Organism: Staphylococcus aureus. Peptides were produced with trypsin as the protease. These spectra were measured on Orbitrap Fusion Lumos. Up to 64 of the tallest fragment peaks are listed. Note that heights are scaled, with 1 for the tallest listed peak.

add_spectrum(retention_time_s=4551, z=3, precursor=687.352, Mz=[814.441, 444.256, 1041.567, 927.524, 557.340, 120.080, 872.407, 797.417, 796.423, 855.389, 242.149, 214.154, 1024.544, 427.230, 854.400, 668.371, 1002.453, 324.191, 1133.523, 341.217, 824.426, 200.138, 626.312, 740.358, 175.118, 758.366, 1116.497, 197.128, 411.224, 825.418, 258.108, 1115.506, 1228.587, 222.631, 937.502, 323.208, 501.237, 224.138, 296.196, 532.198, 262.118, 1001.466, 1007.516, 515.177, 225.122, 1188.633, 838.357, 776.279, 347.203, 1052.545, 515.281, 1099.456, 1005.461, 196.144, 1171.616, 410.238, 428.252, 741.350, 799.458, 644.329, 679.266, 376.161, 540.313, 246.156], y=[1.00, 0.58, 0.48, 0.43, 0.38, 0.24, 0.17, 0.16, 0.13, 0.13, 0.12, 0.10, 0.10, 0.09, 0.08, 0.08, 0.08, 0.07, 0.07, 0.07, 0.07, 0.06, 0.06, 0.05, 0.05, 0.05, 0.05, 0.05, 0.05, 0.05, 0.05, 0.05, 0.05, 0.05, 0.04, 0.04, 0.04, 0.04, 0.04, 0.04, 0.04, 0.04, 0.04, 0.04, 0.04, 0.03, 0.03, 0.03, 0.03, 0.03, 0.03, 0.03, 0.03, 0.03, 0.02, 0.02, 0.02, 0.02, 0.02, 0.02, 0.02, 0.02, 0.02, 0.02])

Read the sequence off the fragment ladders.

From precursor m/z 687.352 and charge 3+, the neutral mass comes to 2059.034 Da.

y ions, from the C-terminus, starting at water plus a proton (19.018):
y1 175.118: +156.100 = R
y2 246.156: +71.038 = A
y3 347.203: +101.047 = T
y4 444.256: +97.053 = P
y5 557.340: +113.084 = L/I
y7 814.441: +257.101 = a gap consistent with A + W, or C(+57.02) + P, or E + Q
y8 927.524: +113.083 = L/I
y9 1041.567: +114.043 = N
y10 1188.633: +147.066 = F
From the end of the y ladder to the whole peptide (MH+): 871.41 = a gap that this step does not resolve

b ladder as read from the N-terminus, with a proton (1.007) as the base:
b2 242.149: +241.142 = a gap consistent with L/I + Q
b3 341.217: +99.068 = V
b4 428.252: +87.035 = S
b5 515.281: +87.029 = S
b6 644.329: +129.048 = E
b7 758.366: +114.037 = N
b8 872.407: +114.041 = N
b10 1133.523: +261.116 = a gap consistent with F + N

Result: <gap 241.142>VSSENNFNL<gap 257.101>LPTAR, incomplete where a mass is shown. Leu and Ile weigh the same, so both are written L.

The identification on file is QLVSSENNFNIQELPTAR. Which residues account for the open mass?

QL weighs 241.143, for the gap of 241.142.
QE weighs 257.101, for the gap of 257.101.
Peptide mass: 2059.033 Da (calculated).

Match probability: 99%
Fragment assignments:
120.080,imm(F)
175.118,y1+
214.154,a2+
222.631,y4++
224.138,b2-H2O+
225.122,b2-NH3+
242.149,b2+
246.156,y2+
258.108,internal QE
262.118,internal NF
323.208,b3-H2O+
324.191,b3-NH3+
341.217,b3+
347.203,y3+
376.161,internal NNF
410.238,b4-H2O+
411.224,b4-NH3+
427.230,y4-NH3+
428.252,b4+
444.256,y4+
515.281,b5+
540.313,y5-NH3+
557.340,y5+
626.312,b6-H2O+
644.329,b6+
668.371,y6-H2O+
740.358,b7-H2O+
758.366,b7+
796.423,y7-H2O+
797.417,y7-NH3+
814.441,y7+
854.400,b8-H2O+
855.389,b8-NH3+
872.407,b8+
927.524,y8+
1001.466,b9-H2O+
1002.453,b9-NH3+
1024.544,y9-NH3+
1041.567,y9+
1115.506,b10-H2O+
1116.497,b10-NH3+
1133.523,b10+
1171.616,y10-NH3+
1188.633,y10+
1228.587,b11-H2O+